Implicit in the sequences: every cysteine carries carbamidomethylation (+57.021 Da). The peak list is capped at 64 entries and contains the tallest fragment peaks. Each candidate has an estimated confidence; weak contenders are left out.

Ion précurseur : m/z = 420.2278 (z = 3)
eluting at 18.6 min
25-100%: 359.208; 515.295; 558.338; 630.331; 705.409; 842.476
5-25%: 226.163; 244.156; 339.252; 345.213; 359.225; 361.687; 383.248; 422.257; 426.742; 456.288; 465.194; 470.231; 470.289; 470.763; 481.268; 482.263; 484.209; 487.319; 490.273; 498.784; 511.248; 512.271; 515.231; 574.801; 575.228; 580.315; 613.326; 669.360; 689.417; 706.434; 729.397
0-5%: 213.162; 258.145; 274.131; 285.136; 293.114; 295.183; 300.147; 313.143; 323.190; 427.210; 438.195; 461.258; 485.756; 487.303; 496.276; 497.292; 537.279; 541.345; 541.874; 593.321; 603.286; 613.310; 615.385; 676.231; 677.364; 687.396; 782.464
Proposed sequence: VYGPHFASPKR
Match probability: 0.99
Close rivals: none
PTMs: none
Formula: C59H87N17O14
Precursor mass error: -0.2 ppm
Intensity explained: 34%
Bonds covered: 6 of 10
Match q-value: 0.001
Organism: Arabidopsis thaliana
Order not shown by the fragments: G3-P4, S8-R11
Peak labels: {"y4++": 244.156, "y3-NH3": 383.248, "y8-H2O++": 461.258, "y4": 487.303, "y9-NH3++": 490.273, "y9++": 498.784, "y5": 558.338, "y10++": 580.315, "y6-H2O": 687.396, "y6": 705.409, "y7": 842.476}

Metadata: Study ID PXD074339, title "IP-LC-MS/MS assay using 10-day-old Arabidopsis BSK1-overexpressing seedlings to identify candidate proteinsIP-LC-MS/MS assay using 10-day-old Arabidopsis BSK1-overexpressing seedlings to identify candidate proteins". The sample was obtained from Arabidopsis thaliana. Sample conditions: material: seedlings; time: 10 days; extract: anti-GFP immunoprecipitation. Protein digestion was performed with trypsin. The spectra come from timsTOF Pro, and fragmentation was by CID.